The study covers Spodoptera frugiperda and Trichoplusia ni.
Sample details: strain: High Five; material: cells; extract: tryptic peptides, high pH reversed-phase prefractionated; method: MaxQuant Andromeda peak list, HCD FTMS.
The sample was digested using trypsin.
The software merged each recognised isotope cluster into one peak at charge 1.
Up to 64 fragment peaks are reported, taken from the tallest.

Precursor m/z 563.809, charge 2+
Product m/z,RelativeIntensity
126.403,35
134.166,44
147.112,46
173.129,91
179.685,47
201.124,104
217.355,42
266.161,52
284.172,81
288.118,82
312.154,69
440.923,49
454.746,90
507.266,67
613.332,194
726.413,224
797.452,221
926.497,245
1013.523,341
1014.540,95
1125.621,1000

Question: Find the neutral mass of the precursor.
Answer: 1125.603 Da, the result of (m/z minus 1.00728) times 2.

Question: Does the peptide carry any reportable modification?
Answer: Modifications to report: none.

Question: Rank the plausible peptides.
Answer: {"ISEALTEVHK": "secure"}

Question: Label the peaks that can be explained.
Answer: 147.112 = y1, 173.129 = a2, 201.124 = b2, 266.161 = y2-H2O, 284.172 = y2, 288.118 = int. SEA, 312.154 = b3-H2O, 454.746 = y8-H2O 2+, 507.266 = y9 2+, 613.332 = y5, 726.413 = y6, 797.452 = y7, 926.497 = y8, 1013.523 = y9